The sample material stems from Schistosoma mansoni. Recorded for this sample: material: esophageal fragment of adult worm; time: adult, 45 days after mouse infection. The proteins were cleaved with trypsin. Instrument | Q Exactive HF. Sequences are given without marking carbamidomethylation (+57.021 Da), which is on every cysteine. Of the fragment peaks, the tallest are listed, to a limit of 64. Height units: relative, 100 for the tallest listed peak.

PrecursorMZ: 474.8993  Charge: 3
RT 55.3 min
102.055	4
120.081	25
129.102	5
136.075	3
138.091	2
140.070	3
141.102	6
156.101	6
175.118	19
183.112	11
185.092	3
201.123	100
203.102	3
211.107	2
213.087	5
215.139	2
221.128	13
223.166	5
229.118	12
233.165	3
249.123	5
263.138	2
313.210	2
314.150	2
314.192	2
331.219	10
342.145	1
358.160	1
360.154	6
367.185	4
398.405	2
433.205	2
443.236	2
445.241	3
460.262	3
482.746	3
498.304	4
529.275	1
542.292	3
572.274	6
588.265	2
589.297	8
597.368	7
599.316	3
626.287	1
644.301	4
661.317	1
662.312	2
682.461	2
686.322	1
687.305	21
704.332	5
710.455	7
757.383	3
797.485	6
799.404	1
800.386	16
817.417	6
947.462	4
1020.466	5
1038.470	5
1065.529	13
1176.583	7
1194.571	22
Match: DLETFLDEERR
Conf.: almost certain
Elemental formula: C60H95N17O23 | Bonds covered: 8 of 10 | Observed mass: 1421.676 Da
Identified fragments:
- y1, 175.118
- y2, 331.219
- y3, 460.262
- y5, 704.332
- y6, 817.417
- y7++, 482.746
- y8, 1065.529
- y9, 1194.571
- b2, 229.118
- b3, 358.160
- y2-H2O, 313.210
- y2-NH3, 314.192
- y3-NH3, 443.236
- y4-NH3, 572.274
- y5-H2O, 686.322
- y5-NH3, 687.305
- y6-H2O, 799.404
- y6-NH3, 800.386
- y7-NH3, 947.462
- b2-H2O, 211.107
- b5-H2O, 588.265
- a2, 201.123
- TF-CO internal, 221.128
- TF internal, 249.123
- immonium E, 102.055
- immonium F, 120.081